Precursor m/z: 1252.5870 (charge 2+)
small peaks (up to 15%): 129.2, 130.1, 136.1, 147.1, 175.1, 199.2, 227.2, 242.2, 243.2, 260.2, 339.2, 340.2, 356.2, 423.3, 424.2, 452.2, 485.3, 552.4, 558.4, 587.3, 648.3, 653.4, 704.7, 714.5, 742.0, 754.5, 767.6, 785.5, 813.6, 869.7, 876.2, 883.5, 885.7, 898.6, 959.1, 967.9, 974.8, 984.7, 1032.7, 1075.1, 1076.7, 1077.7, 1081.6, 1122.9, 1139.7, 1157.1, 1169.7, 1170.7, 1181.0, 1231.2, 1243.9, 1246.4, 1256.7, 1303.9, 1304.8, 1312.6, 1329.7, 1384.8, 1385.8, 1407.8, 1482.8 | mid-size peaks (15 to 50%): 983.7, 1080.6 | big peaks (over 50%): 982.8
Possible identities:
1. LLEEYSGDDTRNVEETTEYLK (99%)
Modified residues: none
Monoisotopic mass: 2503.1602 Da
Mass error: -0.3 ppm
Share of listed intensity explained: 27%
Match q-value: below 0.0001
Protein's organism: Mus musculus
Precursor neutral mass: 2503.159 Da
Order not shown by the fragments: G7-D9, T10-E14
Fragment assignments: {"147.1": "y1+", "260.2": "y2+", "423.3": "y3+", "552.4": "y4+", "653.4": "y5+", "754.5": "y6+", "883.5": "y7+", "1482.8": "y12+", "742.0": "y12++", "885.7": "y15++", "1075.1": "y18++", "1139.7": "y19++", "227.2": "b2+", "356.2": "b3+", "485.3": "b4+", "648.3": "b5+", "129.2": "y1-H2O+", "242.2": "y2-H2O+", "339.2": "b3-NH3+", "1032.7": "b18-H2O++", "199.2": "a2+", "1243.9": "prec-H2O++", "136.1": "immonium Y", "424.2": "y3+ isotope"}

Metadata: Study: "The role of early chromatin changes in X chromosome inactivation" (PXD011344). The sample under study is from Mus musculus. Sample conditions: strain: TX1072 female embryonic stem cell line or derived clone; material: embryonic stem cell nuclear extract; extract: anti-FLAG immunoprecipitation, on-bead digest. Enzymatic digestion was performed using trypsin. Tandem mass spectra were obtained on Orbitrap Fusion by means of HCD fragmentation. Fragment masses are of low resolution, good to about 0.5 m/z.